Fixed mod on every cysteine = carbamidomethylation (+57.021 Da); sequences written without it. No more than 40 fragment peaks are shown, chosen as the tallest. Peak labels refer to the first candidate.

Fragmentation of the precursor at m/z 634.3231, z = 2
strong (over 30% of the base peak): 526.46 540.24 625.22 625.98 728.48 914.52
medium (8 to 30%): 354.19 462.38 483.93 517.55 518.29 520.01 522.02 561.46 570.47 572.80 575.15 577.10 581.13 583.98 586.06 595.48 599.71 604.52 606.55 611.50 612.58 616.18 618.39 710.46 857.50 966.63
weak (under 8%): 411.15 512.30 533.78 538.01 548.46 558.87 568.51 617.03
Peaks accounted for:
526.46: y10 2+
728.48: y7
625.22: p-H2O 2+
914.52: y9
540.24: b5
857.50: y8
583.98: y11 2+
354.19: b3
518.29: y5
561.46: b11 2+
710.46: y7-H2O
411.15: b4
512.30: a5
Suggested sequence: TDHGEPIGRGTK (0.99)
Modifications: none
Formula: C52H86N18O19
Theoretical neutral mass: 1266.6317 Da
Mass error: -0.0 ppm
Intensity explained: 58%
Backbone bonds with an ion: 7 of 11
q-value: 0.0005
Source protein: Heat shock protein HSP 90-beta (HSP90AB1, A0ABM5FQZ9)
Order not fixed by the main ion series: P6-I7, G8-T11

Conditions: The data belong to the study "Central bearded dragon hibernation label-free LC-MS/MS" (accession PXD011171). Taxon: Pogona vitticeps. Protein digestion was performed with trypsin. Which instrument? Orbitrap Fusion Lumos. Fragment m/z values are accurate only to about 0.5.